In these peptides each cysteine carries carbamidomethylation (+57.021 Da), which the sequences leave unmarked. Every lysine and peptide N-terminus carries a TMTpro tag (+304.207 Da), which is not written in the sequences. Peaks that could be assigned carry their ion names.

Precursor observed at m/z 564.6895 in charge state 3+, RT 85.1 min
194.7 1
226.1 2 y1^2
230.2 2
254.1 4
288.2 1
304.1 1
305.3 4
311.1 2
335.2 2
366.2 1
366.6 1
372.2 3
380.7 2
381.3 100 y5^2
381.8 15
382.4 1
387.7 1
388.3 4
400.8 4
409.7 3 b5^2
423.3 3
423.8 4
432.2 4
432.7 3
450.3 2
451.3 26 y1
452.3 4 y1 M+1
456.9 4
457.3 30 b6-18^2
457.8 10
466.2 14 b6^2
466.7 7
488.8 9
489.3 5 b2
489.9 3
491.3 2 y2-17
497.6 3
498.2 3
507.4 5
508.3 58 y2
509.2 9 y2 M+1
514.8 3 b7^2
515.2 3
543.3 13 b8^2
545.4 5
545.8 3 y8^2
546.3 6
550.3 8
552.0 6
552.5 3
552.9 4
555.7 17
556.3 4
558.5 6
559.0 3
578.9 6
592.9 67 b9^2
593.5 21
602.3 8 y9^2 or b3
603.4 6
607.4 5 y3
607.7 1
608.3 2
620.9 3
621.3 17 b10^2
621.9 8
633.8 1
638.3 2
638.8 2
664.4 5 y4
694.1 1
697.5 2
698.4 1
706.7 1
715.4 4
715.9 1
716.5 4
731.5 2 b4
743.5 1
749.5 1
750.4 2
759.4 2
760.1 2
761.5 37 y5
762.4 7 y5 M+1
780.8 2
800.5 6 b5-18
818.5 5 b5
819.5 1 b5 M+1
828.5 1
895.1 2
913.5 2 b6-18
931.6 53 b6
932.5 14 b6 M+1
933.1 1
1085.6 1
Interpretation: ALLESLPGVGK, high
Calculated monoisotopic mass: 1691.0479 Da
Precursor mass error: -0.7 ppm
Explained intensity: 66%
Backbone bonds with an ion: 9 of 10
Observed mass: 1691.047 Da

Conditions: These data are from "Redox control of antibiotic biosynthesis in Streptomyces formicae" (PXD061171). The sample comes from Streptomyces formicae. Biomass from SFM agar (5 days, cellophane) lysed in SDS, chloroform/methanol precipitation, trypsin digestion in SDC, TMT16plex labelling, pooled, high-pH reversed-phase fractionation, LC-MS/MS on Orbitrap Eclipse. Digestion enzyme: trypsin. The measurements used Orbitrap Eclipse as the mass spectrometer and CID for fragmentation. Expect fragment mass errors of up to 0.5 m/z.